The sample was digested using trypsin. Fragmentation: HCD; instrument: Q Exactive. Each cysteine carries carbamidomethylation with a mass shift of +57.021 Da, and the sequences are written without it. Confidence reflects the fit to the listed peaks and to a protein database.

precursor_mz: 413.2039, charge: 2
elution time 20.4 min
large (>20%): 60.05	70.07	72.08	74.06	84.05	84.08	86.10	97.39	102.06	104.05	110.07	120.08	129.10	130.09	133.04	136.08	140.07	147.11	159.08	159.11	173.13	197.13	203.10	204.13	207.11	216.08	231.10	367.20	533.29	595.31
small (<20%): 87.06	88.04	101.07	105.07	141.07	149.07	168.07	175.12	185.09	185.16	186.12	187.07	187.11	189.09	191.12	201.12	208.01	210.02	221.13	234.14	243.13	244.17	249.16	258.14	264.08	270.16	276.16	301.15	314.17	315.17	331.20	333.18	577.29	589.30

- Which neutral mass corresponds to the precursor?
  824.393 Da, from (m/z − 1.00728) × 2.

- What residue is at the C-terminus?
  Lysine, K.

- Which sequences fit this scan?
  TEVEYGK
Probability correct: 0.95
Next best: none

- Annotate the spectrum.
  [(72.08, "imm V"), (74.06, "a1"), (84.05, "imm E-18"), (84.08, "imm K-17"), (102.06, "imm E"), (129.10, "y1-18"), (130.09, "y1-17"), (136.08, "imm Y"), (147.11, "y1"), (186.12, "y2-18"), (187.11, "y2-17"), (203.10, "a2"), (204.13, "y2"), (231.10, "b2"), (367.20, "y3"), (577.29, "y5-18"), (595.31, "y5")]

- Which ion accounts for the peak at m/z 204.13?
  The ion y2 gives the peak at m/z 204.13; it corresponds to the last 2 residues (GK), charge 1+.

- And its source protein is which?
  Succinate dehydrogenase [ubiquinone] iron-sulfur subunit, mitochondrial (PLOB_00039602, A0ABN8MZN1), residues 164 to 170.

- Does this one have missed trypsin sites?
  None.

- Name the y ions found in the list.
  y1, y2, y3 and y5.